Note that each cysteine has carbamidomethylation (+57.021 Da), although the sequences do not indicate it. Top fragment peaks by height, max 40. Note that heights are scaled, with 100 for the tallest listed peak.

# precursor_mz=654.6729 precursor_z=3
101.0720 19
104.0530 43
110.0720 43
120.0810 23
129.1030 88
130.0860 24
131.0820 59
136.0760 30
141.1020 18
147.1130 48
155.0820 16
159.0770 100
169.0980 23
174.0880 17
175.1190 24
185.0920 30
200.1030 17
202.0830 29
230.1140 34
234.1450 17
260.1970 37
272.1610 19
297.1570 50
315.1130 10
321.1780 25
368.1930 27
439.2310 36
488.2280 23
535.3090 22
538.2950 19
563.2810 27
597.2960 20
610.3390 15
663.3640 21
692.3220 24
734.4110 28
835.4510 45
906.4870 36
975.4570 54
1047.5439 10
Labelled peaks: 159.0770 = b2 | 129.1030 = y1-H2O | 131.0820 = a2 | 297.1570 = internal-PAQ | 147.1130 = y1 | 835.4510 = y8 | 439.2310 = internal-PAQAA | 906.4870 = y9 | 230.1140 = b3 | 734.4110 = y7 | 368.1930 = internal-APAQ | 321.1780 = y3 | 130.0860 = y1-NH3 | 535.3090 = y5 | 663.3640 = y6 | 597.2960 = b7 | 538.2950 = internal-PAQAAV | 101.0720 = imm. Q | 234.1450 = y2
Potential peptides:
1. SAAPAQAAVSTTATAQTLSSK (99%)
Modifications: none | Calculated monoisotopic mass: 1961.0065 Da | Intensity explained: 57% | Cleavages seen: 11 of 20 | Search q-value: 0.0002 | Observed mass: 1960.997 Da | Stretches of unproven order: S1-A2, P4-A7, A8-T12, T17-L18

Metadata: Sample organism: Neurospora crassa. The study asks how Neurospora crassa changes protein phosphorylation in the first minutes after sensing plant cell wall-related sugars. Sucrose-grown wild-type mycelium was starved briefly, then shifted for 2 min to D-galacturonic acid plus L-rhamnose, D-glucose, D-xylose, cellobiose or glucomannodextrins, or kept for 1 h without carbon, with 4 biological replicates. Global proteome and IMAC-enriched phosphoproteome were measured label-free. Experimental condition: strain: FGSC 2489; genotype: wild type; medium: Vogel's salts, pre-grown on 2% sucrose; treatment: D-galacturonic acid + L-rhamnose; dose: 1 mM each; time: 2 minute. Digestion: trypsin. The peptides were measured on Q Exactive.